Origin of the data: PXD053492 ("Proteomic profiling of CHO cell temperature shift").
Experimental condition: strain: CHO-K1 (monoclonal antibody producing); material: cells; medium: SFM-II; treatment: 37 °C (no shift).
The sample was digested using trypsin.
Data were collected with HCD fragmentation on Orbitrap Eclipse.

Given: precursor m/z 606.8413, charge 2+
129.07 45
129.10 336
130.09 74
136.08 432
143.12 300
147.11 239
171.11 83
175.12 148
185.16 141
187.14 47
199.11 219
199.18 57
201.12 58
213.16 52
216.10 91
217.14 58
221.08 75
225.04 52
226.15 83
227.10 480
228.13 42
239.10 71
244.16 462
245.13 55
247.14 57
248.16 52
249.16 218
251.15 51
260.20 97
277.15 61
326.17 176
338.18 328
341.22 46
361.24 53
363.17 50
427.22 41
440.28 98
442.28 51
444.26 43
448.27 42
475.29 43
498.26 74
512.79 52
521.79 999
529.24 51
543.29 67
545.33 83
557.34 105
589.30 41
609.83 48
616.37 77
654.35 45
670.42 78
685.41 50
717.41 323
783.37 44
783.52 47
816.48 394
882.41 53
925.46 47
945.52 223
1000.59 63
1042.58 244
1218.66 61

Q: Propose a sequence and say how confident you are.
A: AVPEVTAGVELK [0.99]

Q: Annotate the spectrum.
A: y1-H2O = 129.10, y1-NH3 = 130.09, a2 = 143.12, y1 = 147.11, b2 = 171.11, internal-AGV = 228.13, y2 = 260.20, internal-VPE = 326.17, y10-H2O++ = 512.79, y10++ = 521.79, y5 = 545.33, y6 = 616.37, y7 = 717.41, y8 = 816.48, y9 = 945.52, y10 = 1042.58

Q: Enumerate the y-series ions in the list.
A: y1, y2, y5, y6, y7, y8, y9 and y10.

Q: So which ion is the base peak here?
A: That's y10++ at m/z 521.79, in other words the last 10 residues (PEVTAGVELK), charge 2+.